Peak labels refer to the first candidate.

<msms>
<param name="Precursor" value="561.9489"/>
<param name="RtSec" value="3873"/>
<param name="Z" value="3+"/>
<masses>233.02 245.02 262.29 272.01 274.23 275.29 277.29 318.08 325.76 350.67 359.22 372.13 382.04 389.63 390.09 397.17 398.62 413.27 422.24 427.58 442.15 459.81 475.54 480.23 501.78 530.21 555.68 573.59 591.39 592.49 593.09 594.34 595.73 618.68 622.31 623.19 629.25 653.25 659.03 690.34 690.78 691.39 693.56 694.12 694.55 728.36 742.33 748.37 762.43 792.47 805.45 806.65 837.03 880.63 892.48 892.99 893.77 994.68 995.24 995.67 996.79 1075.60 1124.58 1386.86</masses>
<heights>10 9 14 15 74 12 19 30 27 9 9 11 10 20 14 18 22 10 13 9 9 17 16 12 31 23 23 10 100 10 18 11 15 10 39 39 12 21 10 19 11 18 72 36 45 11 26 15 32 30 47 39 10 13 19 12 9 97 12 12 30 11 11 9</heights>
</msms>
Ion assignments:
274.23: y(2)
397.17: b(7)(2+)
591.39: y(5)
592.49: y(5) M+1
622.31: b(5)
690.34: y(6)
693.56: b(6)
792.47: b(7)
805.45: y(7)
892.48: y(8)
994.68: b(9)
1075.60: b(10)-H2O
Candidate: [Gln->pyro-Glu]-QLLHFAVSDVSDDVR (confident)
Mods: cyclisation to pyroglutamate on the N-terminus; Calculated mass: 1682.8264 Da; Intensity explained: 37%; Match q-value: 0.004; Neutral mass: 1682.825 Da; Order not fixed by the main ion series: Q1-F5, S11-D13, V14-R15

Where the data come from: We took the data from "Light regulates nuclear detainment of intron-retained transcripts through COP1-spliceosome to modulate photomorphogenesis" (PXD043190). The sample under study is from Arabidopsis thaliana. The proteins were cleaved with trypsin. Instrument: Orbitrap Fusion (fragmentation by HCD). Fragments were measured at unit resolution, so match them within 0.5 m/z.